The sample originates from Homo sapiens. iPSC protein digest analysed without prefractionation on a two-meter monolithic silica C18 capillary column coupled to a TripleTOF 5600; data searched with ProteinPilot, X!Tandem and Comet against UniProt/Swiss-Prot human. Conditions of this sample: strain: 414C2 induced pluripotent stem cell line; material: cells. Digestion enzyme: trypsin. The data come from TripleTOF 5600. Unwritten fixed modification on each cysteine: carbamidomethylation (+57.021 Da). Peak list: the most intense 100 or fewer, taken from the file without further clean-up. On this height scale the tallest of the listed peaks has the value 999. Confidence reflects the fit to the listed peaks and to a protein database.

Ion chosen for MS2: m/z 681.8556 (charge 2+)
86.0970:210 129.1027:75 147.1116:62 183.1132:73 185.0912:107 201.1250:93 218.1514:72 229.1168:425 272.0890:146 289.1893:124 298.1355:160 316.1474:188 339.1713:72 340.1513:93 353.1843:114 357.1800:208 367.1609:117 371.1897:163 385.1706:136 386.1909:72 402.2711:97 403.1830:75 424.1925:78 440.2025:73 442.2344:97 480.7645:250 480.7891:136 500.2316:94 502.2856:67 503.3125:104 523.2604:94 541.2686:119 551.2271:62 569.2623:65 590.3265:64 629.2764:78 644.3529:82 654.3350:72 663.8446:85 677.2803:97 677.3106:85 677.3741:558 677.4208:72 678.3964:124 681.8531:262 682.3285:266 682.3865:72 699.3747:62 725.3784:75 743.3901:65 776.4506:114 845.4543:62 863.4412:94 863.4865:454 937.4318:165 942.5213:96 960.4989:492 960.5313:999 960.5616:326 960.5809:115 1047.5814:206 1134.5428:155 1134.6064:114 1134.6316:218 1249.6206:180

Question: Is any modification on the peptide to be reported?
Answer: No modifications to list.

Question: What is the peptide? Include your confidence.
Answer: LDSSPSVSSTLAAK (secure)

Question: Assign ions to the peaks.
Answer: 147.1116 y1; 218.1514 y2; 289.1893 y3; 402.2711 y4; 503.3125 y5; 677.3741 y7; 776.4506 y8; 863.4865 y9; 960.5313 y10; 480.7645 y10^2; 1047.5814 y11; 1134.6064 y12; 1249.6206 y13; 229.1168 b2; 316.1474 b3; 403.1830 b4; 500.2316 b5; 129.1027 y1-H2O; 845.4543 y9-H2O; 942.5213 y10-H2O; 298.1355 b3-H2O; 385.1706 b4-H2O; 569.2623 b6-H2O; 201.1250 a2; 681.8531 parent^2; 185.0912 SP internal; 371.1897 SPSV internal; 86.0970 imm L/I